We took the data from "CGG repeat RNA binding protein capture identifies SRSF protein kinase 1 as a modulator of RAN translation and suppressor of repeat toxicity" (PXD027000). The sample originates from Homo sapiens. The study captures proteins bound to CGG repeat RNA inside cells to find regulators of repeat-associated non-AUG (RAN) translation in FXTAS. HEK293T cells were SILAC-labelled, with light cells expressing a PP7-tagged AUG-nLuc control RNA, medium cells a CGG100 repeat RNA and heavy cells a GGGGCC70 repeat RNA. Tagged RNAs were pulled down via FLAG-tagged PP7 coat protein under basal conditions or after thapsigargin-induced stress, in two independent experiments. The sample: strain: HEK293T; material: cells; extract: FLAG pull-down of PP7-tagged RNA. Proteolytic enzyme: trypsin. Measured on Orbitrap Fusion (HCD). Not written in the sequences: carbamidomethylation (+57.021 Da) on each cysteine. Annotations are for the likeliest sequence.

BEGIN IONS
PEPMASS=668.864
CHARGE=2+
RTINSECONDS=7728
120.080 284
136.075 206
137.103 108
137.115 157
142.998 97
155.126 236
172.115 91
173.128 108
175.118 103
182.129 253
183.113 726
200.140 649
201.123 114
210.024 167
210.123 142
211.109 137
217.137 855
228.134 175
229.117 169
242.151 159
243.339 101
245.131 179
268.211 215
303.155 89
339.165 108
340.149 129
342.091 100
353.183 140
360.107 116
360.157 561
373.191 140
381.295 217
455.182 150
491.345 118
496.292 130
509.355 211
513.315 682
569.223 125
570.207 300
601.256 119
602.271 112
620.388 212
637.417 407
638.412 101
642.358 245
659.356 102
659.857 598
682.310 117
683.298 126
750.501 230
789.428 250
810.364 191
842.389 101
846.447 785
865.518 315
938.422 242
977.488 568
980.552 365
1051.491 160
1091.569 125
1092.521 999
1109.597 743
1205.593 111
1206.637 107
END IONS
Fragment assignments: y1 at 155.126; y2 at 268.211; y3 at 381.295; y4 at 509.355; y5 at 637.417; y6 at 750.501; y7 at 865.518; y8 at 980.552; y9 at 1109.597; b2 at 228.134; y1-H2O at 137.115; y4-H2O at 491.345; y5-NH3 at 620.388; y9-H2O at 1091.569; b2-H2O at 210.123; b2-NH3 at 211.109; b3-H2O at 339.165; b3-NH3 at 340.149; b4-NH3 at 455.182; b5-H2O at 569.223; b5-NH3 at 570.207; b6-H2O at 682.310; b6-NH3 at 683.298; b7-H2O at 810.364; b8-H2O at 938.422; b9-H2O at 1051.491; a2 at 200.140; parent-H2O^2 at 659.857; internal VE-CO at 201.123; internal VE at 229.117; internal IQ at 242.151; internal EDD-H2O at 342.091; internal EDD at 360.107
Peptide: QVEDDIQQLLK[+8.0142] (very high)
Molecular formula: C51[13C]6H97N13[15N]2O21; Theoretical neutral mass: 1335.7125 Da; Matched intensity: 47%; Cleavages seen: 9 of 10